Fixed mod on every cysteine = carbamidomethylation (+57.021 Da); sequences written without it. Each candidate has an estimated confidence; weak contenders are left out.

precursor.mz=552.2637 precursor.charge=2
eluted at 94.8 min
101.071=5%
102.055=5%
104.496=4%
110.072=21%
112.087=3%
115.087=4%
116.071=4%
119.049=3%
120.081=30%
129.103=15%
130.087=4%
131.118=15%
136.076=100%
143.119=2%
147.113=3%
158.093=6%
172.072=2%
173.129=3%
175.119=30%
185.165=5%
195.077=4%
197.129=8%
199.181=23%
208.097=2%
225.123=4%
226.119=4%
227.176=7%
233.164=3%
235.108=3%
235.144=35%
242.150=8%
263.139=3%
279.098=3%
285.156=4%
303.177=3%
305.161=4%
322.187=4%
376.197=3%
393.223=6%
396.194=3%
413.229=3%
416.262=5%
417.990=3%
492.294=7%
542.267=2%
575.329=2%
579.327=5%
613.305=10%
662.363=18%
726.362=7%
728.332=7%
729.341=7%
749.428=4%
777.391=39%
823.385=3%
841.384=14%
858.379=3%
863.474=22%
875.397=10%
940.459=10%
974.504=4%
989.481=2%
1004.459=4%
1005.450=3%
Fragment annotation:
175.119 y1 +R
322.187 y2 +F
393.223 y3 +A
492.294 y4 +V
726.362 y6 +SM(+15.99)
841.384 y7 +D
1004.459 y8 +Y
263.139 b2 +VY
158.093 y1-NH3
305.161 y2-NH3
376.197 y3-NH3
575.329 y5-CH4SO
662.363 y6-CH4SO
777.391 y7-CH4SO
823.385 y7-H2O
235.144 a2
279.098 int(YD)
112.087 immonium R-NH3
120.081 immonium F
136.076 immonium Y
Top candidate: VYDSM(+15.99)VAFR
P(correct): 0.98
Modified residues: oxidation on M5; Molecular formula: C49H74N12O15S; Calculated monoisotopic mass: 1102.5117 Da; Precursor mass error: +1.0 ppm; Explained intensity: 54%; Cleavages seen: 7 of 8; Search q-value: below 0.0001; Protein's organism: Bordetella bronchiseptica; Residues whose order the peaks leave open: S4-M5
Looks chimeric with: LQNGLYIQR/2 at m/z 552.81, with b2 242.150, y2 303.177, y3 416.262, y4 579.327, y6 749.428, y7 863.474

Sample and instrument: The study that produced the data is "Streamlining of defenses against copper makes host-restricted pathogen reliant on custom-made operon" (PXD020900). The sample material stems from Bordetella bronchiseptica. Sample conditions: material: cells; medium: Stainer-Scholte medium. Protease for the digest: trypsin. MS used: Q Exactive.